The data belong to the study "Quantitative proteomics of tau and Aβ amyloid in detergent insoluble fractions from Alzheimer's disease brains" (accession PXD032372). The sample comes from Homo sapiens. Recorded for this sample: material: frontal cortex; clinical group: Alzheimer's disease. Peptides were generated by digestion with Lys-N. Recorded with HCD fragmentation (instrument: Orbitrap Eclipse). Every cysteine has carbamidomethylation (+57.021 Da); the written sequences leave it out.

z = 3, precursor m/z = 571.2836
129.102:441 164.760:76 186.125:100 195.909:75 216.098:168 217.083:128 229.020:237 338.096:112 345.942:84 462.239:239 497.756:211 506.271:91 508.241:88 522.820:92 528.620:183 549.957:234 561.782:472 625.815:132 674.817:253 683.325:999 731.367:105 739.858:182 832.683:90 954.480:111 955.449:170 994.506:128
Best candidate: KRTAEHEAAQQDLQS (prob. 90%)
PTMs: none
Error: +0.3 ppm
Share of listed intensity explained: 58%
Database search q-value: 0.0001
Neutral mass: 1710.829 Da
Explained peaks:
b12²⁺: 683.325
b10²⁺: 561.782
b12-NH3²⁺: 674.817
b8²⁺: 462.239
b9²⁺: 497.756
b13²⁺: 739.858
y2-H2O: 216.098
b11²⁺: 625.815
y2-NH3: 217.083
b9: 994.506
b13-NH3²⁺: 731.367